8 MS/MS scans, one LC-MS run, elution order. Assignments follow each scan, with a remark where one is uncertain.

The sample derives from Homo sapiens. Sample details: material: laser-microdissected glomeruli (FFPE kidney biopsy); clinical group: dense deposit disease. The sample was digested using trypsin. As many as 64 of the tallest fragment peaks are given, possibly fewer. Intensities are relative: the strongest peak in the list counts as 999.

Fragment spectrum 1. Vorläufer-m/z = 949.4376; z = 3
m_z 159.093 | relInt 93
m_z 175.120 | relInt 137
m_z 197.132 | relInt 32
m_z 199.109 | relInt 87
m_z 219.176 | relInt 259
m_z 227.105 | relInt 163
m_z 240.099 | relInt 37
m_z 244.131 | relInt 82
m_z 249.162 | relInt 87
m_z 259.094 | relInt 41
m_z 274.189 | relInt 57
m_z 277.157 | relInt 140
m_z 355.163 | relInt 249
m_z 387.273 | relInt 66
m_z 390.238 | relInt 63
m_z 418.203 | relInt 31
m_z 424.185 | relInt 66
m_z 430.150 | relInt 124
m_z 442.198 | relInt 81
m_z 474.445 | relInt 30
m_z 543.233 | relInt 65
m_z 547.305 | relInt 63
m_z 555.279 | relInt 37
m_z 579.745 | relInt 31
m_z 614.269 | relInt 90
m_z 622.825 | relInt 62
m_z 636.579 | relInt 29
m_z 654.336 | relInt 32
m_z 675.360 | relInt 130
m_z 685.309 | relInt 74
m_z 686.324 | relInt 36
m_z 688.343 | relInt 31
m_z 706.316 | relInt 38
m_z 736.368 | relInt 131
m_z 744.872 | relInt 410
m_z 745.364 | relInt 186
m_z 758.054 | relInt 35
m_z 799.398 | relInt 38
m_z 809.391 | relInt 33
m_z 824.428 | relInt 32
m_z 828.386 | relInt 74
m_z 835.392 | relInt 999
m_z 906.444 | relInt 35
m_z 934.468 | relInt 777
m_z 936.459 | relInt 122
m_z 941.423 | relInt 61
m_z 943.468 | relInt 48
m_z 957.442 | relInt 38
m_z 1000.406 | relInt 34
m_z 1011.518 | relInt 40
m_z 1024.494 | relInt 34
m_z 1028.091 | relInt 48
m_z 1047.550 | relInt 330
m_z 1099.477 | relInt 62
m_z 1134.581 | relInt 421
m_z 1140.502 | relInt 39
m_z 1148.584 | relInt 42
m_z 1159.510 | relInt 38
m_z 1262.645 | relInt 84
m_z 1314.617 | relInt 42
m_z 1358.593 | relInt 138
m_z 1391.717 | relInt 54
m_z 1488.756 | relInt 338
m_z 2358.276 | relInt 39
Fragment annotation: no assignments
Match: no confident match

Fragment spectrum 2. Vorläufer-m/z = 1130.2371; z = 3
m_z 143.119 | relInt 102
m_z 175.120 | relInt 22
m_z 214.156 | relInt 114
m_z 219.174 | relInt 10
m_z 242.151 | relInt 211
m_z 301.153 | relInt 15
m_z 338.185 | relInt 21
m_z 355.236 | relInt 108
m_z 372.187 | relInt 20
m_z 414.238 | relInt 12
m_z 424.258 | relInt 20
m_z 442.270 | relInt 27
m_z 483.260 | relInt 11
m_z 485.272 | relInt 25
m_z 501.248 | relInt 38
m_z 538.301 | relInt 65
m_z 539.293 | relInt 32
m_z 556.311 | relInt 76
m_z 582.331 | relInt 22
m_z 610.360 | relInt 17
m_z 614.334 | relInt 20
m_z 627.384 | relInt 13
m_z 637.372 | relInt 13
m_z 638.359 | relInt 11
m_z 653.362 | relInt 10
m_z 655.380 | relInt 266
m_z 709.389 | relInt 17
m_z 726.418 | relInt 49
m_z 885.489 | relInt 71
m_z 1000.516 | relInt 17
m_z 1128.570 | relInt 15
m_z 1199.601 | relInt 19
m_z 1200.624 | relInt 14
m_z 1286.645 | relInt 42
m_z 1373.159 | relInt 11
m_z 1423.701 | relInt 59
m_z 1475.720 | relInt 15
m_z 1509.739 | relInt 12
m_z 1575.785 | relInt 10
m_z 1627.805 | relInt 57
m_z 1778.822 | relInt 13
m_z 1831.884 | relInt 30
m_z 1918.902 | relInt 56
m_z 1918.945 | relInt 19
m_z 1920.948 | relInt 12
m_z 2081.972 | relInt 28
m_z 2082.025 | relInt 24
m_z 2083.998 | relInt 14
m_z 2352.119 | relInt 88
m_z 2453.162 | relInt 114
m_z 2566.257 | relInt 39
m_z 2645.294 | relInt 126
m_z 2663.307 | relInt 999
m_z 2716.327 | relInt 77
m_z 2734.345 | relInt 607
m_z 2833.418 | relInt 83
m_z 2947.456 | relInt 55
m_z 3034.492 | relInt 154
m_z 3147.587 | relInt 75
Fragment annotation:
mz,ion
175.120,y1
338.185,y2
501.248,y3
614.334,y4
885.489,y7
1000.516,y8
1128.570,y9
1286.645,y11
1423.701,y12
1627.805,y14
1831.884,y16
2081.972,y18
2352.119,y21
2453.162,y22
2566.257,y23
2663.307,y24
2734.345,y25
2833.418,y26
2947.456,y27
3034.492,y28
3147.587,y29
242.151,b2
355.236,b3
442.270,b4
556.311,b5
655.380,b6
726.418,b7
2716.327,y25-18
424.258,b4-18
538.301,b5-18
637.372,b6-18
638.359,b6-17
709.389,b7-17
2645.294,b26-17
143.119,a1
214.156,a2
627.384,a6
301.153,internal SNV
372.187,internal SNVA
414.238,internal LSNV
483.260,internal PLTGN
582.331,internal PLTGNV
Match: (cam)-LALSNVAPLTGNVYSGFGFHSAQDSALLYYR
Confidence: more likely than not, 65%
Not ruled out: something else, less likely, 35%

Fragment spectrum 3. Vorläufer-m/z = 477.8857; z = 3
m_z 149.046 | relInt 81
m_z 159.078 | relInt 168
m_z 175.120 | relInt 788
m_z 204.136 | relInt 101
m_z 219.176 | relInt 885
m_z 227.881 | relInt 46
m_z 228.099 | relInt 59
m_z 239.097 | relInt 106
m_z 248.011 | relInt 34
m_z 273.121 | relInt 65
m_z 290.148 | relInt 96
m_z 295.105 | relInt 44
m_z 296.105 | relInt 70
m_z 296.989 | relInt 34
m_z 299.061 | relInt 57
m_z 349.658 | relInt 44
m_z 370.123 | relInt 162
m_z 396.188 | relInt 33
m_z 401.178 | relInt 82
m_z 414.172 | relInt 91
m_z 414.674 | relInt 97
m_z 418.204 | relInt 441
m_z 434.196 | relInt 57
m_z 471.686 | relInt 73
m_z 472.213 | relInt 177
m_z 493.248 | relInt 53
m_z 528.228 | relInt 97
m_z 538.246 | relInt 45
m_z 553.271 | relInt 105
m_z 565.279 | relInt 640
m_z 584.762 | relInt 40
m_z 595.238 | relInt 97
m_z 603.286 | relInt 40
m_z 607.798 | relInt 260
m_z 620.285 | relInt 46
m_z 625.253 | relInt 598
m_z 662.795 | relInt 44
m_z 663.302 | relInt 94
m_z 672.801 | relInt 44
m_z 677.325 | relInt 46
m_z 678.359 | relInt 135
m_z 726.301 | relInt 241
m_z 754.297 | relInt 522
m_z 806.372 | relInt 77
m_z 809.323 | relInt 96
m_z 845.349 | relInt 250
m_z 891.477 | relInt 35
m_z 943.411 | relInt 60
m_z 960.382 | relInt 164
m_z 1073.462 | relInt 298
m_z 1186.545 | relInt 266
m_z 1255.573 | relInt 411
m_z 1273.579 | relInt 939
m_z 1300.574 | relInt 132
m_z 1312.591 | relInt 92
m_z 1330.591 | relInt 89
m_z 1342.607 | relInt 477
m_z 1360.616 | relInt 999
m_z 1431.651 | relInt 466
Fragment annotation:
mz,ion
175.120,y1
290.148,y2
418.204,y3
565.279,y4
678.359,y5
845.349,y6
960.382,y7
1073.462,y8
1186.545,y9
396.188,y9^3+
1273.579,y10
1360.616,y11
159.078,b2
754.297,b7
273.121,y2-17
401.178,y3-17
414.172,y6-18^2+
471.686,y7-18^2+
528.228,y8-18^2+
1255.573,y10-18
1342.607,y11-18
228.099,b3-18
726.301,a7
472.213,parent-17^3+
1431.651,parent
Match: ASSIIDELFQDR and a calcium ion in place of two protons (+37.947 Da), position not fixed by the fragments
Confidence: highly likely, 90%

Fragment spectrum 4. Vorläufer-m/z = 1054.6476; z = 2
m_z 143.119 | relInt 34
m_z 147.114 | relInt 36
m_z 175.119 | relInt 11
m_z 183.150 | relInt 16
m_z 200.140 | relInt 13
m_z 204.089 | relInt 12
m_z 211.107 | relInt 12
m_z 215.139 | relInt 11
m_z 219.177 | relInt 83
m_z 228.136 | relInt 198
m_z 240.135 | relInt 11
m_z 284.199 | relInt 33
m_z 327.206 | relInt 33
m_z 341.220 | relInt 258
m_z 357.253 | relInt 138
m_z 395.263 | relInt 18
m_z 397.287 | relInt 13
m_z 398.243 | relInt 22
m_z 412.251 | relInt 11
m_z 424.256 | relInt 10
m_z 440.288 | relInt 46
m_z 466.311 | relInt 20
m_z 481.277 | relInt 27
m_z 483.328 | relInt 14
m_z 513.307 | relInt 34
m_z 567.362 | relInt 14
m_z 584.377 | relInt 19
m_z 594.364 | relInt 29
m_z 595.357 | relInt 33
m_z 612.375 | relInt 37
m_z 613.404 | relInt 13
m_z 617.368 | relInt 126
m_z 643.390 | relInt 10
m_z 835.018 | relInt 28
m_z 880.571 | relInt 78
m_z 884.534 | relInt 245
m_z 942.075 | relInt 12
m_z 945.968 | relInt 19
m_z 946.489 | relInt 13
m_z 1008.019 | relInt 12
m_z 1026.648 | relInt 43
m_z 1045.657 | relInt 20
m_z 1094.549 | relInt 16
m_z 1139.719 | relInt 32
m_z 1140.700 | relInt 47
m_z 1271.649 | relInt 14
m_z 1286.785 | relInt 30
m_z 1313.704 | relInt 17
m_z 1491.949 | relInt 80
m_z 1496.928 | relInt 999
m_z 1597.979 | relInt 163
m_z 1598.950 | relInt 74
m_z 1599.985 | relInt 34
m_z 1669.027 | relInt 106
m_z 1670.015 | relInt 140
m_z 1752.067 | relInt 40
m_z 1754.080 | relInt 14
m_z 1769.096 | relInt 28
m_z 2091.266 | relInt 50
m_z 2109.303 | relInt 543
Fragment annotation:
mz,ion
147.114,y1
357.253,y3
617.368,y5
884.534,y8
1026.648,y9
1139.719,y10
1286.785,y11
1496.928,y13
1597.979,y14
1669.027,y15
835.018,y15^2+
228.136,b2
341.220,b3
440.288,b4
612.375,b6
1491.949,b14
1752.067,b16
211.107,b2-17
594.364,b6-18
595.357,b6-17
200.140,a2
584.377,a6
1045.657,parent-18^2+
284.199,internal LVA
327.206,internal NLV
398.243,internal NLVA
Match: LNLVATPLFLK(me)PGIPYPIK
Confidence: highly likely, 90%
Chemical formula: C105H170N22O23

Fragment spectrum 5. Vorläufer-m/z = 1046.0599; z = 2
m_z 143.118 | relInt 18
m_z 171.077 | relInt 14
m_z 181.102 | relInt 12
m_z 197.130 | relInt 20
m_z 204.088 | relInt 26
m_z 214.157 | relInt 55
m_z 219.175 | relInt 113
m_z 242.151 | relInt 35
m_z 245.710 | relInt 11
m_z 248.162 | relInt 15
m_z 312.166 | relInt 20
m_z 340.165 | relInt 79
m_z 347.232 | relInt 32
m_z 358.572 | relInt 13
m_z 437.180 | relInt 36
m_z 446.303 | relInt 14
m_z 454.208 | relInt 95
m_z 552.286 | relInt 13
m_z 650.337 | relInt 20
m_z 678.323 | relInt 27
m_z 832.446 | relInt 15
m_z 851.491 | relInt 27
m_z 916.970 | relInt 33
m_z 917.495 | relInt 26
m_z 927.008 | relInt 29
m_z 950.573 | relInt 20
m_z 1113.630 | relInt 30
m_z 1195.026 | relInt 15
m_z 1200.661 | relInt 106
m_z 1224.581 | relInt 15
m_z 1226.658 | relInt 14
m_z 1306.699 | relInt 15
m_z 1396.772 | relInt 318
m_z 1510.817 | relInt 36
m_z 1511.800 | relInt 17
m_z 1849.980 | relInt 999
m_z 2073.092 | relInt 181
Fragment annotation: no assignments
Match: unidentified

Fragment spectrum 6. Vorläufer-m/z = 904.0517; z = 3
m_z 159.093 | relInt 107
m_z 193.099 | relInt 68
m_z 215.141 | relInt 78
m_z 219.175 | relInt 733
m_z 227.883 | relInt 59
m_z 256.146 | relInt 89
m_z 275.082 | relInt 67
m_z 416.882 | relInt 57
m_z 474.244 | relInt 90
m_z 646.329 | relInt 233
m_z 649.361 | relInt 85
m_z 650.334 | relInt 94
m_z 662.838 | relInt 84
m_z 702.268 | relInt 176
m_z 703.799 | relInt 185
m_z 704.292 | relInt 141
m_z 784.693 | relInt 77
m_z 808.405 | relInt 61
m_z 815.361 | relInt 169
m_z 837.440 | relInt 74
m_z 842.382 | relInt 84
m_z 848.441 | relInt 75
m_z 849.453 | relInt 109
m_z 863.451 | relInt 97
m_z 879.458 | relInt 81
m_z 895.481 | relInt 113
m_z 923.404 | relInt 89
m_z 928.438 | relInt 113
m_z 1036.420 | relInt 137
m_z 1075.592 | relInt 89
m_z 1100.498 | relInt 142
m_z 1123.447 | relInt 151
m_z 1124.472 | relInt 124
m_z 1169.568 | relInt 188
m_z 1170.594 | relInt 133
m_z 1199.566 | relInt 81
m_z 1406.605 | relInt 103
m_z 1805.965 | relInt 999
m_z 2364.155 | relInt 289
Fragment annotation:
mz,ion
646.329,y5
1036.420,y8
1123.447,y9
1406.605,y11
703.799,y11^2+
702.268,b5
815.361,b6
928.438,b7
1100.498,b9
159.093,immonium W
Match: (cam)-C(cam)PINC(cam)LLGDFGPWSDC(cam)DPC(cam)IEK
Confidence: less likely, 35%
Not ruled out: something else, more likely than not, 65%

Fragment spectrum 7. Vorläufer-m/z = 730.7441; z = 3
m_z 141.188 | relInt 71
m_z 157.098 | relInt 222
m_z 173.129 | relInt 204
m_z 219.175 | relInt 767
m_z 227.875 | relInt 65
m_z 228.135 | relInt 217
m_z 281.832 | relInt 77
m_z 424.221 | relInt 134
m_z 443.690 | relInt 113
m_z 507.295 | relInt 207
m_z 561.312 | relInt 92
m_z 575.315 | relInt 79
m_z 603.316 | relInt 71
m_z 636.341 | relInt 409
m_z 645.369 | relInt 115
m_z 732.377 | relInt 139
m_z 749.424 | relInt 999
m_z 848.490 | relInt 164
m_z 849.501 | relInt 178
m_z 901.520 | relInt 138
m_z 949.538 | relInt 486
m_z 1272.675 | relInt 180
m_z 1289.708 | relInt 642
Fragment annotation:
mz,ion
507.295,y4
636.341,y5
749.424,y6
848.490,y7
949.538,y8
1289.708,y12
645.369,y12^2+
157.098,b2
228.135,b3
561.312,b6
901.520,b9
1272.675,y12-17
849.501,y7 isotope
Match: GVASFVLNLPSGVTVLEFNVK
Confidence: highly likely, 90%
Chemical formula: C102H164N24O29
Peptide ends: one end was not made by the enzyme

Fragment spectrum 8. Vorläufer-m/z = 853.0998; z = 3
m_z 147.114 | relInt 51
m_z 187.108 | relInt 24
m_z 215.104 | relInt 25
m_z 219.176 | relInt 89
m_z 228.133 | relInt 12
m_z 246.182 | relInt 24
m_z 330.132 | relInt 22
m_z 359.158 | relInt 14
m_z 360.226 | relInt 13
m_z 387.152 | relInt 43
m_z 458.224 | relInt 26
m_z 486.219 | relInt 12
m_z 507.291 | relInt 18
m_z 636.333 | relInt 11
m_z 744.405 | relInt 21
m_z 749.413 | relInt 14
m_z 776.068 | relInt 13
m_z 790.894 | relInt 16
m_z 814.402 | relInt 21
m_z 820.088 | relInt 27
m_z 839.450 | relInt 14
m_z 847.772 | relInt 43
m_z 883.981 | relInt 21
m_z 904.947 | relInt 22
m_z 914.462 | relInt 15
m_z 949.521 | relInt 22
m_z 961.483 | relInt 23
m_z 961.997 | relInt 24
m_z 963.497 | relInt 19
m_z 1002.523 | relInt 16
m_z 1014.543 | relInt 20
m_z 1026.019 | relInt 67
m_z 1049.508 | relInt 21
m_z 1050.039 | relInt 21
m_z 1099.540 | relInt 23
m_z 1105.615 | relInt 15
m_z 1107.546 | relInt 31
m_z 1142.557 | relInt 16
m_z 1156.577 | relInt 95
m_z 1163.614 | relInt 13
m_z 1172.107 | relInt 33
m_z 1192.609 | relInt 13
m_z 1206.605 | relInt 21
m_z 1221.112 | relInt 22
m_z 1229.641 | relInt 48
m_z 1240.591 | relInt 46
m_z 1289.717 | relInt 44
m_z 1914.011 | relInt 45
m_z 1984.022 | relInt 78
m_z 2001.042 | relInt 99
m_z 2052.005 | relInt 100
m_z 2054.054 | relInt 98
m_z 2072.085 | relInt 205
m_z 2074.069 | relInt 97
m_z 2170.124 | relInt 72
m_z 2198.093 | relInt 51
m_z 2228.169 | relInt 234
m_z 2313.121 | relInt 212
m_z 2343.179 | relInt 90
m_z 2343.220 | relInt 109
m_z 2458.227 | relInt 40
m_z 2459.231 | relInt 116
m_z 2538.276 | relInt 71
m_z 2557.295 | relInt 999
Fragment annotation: no assignments
Match: unidentified